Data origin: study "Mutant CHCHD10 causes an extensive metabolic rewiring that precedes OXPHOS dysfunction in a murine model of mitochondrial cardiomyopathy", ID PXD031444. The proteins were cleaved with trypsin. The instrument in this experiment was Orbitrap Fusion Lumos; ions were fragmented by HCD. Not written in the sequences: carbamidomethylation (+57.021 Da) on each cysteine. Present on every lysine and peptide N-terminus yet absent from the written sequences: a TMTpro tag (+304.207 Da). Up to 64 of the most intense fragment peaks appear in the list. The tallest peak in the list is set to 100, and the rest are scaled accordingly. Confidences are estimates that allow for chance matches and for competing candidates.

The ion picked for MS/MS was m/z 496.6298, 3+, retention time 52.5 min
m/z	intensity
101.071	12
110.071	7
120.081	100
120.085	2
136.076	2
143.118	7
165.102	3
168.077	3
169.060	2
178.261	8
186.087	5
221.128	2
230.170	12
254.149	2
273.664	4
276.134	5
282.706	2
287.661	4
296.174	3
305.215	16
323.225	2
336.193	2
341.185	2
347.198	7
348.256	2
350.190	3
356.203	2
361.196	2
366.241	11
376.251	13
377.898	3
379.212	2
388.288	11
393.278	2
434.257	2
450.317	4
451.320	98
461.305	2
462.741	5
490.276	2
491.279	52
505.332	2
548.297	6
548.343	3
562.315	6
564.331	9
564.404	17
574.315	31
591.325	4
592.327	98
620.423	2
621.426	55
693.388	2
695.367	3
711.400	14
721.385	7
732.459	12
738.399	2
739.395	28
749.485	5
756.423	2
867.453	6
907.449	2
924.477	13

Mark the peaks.
y1 +K (451.320) | y2 +L (564.404) | y2²⁺ (282.706) | y3 +G (621.426) | y4 +Q (749.485) | b1 +A (376.251) | b2 +D (491.279) | b3 +T (592.327) | b4 +F (739.395) | b5 +Q (867.453) | b6 +G (924.477) | y4-NH3 (732.459) | b3-H2O (574.315) | b4-H2O (721.385) | b6-NH3 (907.449) | a1 (348.256) | a3 (564.331) | a4 (711.400) | int. QG (186.087) | int. FQ (276.134) | imm Q (101.071) | imm F (120.081) | whole tag (305.215)

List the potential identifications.
#1 ADTFQGLK 99%

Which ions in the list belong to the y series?
y1, y2, y3 and y4.

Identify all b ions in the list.
b1, b2, b3, b4, b5 and b6.

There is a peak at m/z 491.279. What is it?
The peak at m/z 491.279 is the ion b2, which here means the first 2 residues (AD), charge 1+.